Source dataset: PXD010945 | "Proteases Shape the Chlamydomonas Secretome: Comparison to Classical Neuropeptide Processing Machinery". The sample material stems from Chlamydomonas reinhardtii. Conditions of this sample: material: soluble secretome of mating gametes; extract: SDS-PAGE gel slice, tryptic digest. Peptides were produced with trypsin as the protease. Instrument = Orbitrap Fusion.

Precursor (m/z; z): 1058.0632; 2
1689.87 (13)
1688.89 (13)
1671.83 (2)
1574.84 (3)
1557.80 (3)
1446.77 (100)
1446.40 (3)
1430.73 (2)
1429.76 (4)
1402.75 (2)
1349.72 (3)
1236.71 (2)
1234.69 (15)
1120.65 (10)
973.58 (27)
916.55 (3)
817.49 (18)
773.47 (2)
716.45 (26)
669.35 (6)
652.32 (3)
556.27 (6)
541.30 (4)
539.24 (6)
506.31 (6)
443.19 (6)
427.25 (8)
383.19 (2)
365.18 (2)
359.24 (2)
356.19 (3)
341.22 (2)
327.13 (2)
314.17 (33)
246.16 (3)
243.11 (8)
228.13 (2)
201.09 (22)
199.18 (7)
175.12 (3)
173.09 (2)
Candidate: AELINQPDNFGVTPLFLAR
Conf.: 99%
Modifications: none
Elemental formula: C97H151N25O28
Precursor mass error: -2.0 ppm
Share of listed intensity explained: 86%
Cleavages seen: 16 of 18
From protein: Uncharacterized protein (CHLRE_09g407250v5, A8J7T3)
Location: 105-123
Measured neutral mass: 2114.112 Da
Annotated peaks: 173.09 a2 | 175.12 y1 | 201.09 b2 | 228.13 IN internal | 243.11 NQ internal | 246.16 y2 | 314.17 b3 | 327.13 PDN internal | 341.22 LIN internal | 356.19 INQ internal | 359.24 y3 | 427.25 b4 | 506.31 y4 | 541.30 b5 | 652.32 b6-NH3 | 669.35 b6 | 716.45 y6 | 817.49 y7 | 916.55 y8 | 973.58 y9 | 1120.65 y10 | 1234.69 y11 | 1349.72 y12 | 1429.76 y13-NH3 | 1446.77 y13 | 1557.80 y14-NH3 | 1574.84 y14 | 1671.83 y15-NH3 | 1688.89 y15